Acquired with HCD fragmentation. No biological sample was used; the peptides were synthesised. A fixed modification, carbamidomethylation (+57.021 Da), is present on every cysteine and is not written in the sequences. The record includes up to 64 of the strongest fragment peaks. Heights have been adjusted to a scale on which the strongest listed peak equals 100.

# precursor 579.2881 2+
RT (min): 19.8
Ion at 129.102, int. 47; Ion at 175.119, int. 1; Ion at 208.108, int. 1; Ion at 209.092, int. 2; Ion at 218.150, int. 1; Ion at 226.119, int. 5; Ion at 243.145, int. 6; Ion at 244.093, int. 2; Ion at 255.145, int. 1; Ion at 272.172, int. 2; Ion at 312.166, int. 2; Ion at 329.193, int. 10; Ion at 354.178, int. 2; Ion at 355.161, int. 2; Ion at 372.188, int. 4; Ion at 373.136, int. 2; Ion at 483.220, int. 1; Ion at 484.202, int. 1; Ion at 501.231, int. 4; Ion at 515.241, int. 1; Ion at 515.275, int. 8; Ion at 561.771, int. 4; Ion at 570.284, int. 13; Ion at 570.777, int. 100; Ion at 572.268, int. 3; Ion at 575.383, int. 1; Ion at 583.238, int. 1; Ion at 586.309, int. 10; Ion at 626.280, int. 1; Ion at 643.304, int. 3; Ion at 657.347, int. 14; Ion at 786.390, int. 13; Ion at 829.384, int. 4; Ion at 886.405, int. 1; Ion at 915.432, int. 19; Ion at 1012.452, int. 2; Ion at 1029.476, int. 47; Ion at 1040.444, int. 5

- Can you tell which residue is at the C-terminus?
  Arginine, written R.

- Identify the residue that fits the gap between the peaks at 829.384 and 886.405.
  Spacing 57.021 -> glycine (G), residue mass 57.021.

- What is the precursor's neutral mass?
  Evaluating 2 × (m/z − 1.00728) gives 1156.562 Da.

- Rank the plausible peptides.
  KNEEAAWGPR - firm

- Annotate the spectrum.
  175.119 (y1), 272.172 (y2), 329.193 (y3), 515.275 (y4), 586.309 (y5), 657.347 (y6), 786.390 (y7), 915.432 (y8), 1029.476 (y9), 515.241 (y9^2+), 243.145 (b2), 372.188 (b3), 501.231 (b4), 572.268 (b5), 643.304 (b6), 829.384 (b7), 886.405 (b8), 255.145 (y2-17), 312.166 (y3-17), 1012.452 (y9-17), 226.119 (b2-17), 354.178 (b3-18), 355.161 (b3-17), 483.220 (b4-18), 484.202 (b4-17), 626.280 (b6-17), 570.284 (p-18^2+), 570.777 (p-17^2+), 244.093 (NE internal), 373.136 (NEE internal)

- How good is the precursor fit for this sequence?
  Error in ppm: -0.8 (calculated m/z 579.2885).

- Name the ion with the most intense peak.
  The peak at m/z 570.777 is p-17^2+: the whole peptide after loss of ammonia.